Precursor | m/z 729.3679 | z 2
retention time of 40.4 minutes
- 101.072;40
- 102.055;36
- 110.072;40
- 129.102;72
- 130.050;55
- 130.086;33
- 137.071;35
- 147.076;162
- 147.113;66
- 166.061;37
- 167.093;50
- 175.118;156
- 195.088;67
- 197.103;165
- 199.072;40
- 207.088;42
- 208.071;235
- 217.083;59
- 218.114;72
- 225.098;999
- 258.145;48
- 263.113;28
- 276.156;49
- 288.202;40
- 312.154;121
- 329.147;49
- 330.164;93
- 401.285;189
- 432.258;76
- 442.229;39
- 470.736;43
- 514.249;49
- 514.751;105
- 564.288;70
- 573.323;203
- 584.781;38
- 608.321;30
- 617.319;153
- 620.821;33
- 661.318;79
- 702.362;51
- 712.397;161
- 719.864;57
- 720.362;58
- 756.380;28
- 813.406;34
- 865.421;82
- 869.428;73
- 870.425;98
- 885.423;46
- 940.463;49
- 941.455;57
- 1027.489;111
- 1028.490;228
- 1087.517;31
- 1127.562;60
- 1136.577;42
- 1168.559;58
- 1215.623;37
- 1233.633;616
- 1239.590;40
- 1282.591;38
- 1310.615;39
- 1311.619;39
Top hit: SHPGTLYEPTVEK
How sure: 99%
Modified residues: none | Molecular formula: C65H100N16O22 | Calculated mass: 1456.7198 Da | Mass error: +1.0 ppm | Cleavages seen: 7 of 12 | Precursor neutral mass: 1456.721 Da | Order not fixed by the main ion series: S1-H2, G4-L6, P9-V11
Annotation:
- 101.072;40 n/a
- 102.055;36 imm E
- 110.072;40 imm H
- 129.102;72 y1-H2O+
- 130.050;55 n/a
- 130.086;33 y1-NH3+
- 137.071;35 n/a
- 147.076;162 n/a
- 147.113;66 y1+
- 166.061;37 n/a
- 167.093;50 n/a
- 175.118;156 n/a
- 195.088;67 n/a
- 197.103;165 a2+
- 199.072;40 n/a
- 207.088;42 b2-H2O+
- 208.071;235 n/a
- 217.083;59 n/a
- 218.114;72 n/a
- 225.098;999 b2+
- 258.145;48 y2-H2O+
- 263.113;28 n/a
- 276.156;49 y2+
- 288.202;40 n/a
- 312.154;121 int(TVE-H2O)
- 329.147;49 n/a
- 330.164;93 int(TVE)
- 401.285;189 n/a
- 432.258;76 n/a
- 442.229;39 n/a
- 470.736;43 n/a
- 514.249;49 n/a
- 514.751;105 n/a
- 564.288;70 n/a
- 573.323;203 y5+
- 584.781;38 n/a
- 608.321;30 y11-H2O++
- 617.319;153 y11++
- 620.821;33 n/a
- 661.318;79 int(PGTLYE)
- 702.362;51 y6+
- 712.397;161 n/a
- 719.864;57 n/a
- 720.362;58 parent-H2O++
- 756.380;28 n/a
- 813.406;34 n/a
- 865.421;82 y7+
- 869.428;73 n/a
- 870.425;98 n/a
- 885.423;46 b8+
- 940.463;49 n/a
- 941.455;57 n/a
- 1027.489;111 n/a
- 1028.490;228 n/a
- 1087.517;31 n/a
- 1127.562;60 n/a
- 1136.577;42 y10+
- 1168.559;58 n/a
- 1215.623;37 y11-H2O+
- 1233.633;616 y11+
- 1239.590;40 n/a
- 1282.591;38 n/a
- 1310.615;39 n/a
- 1311.619;39 b12+

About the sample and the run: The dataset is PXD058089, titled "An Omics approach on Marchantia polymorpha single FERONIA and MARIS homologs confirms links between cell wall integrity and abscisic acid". The sample was taken from Marchantia polymorpha. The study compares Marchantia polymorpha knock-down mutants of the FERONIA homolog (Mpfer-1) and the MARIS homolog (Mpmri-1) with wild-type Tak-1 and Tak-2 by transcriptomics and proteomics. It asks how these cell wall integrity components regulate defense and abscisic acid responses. Sample details: run type: fraction series; material: thallus with rhizoids; pooled conditions: Tak-1, Tak-2, Mpfer-1, Mpmri-1; extract: strong cation exchange fractionation; fraction: SCX fraction 7. Protein digestion was performed with trypsin. The fragmentation method was HCD, and the measurements were made on Q Exactive Plus.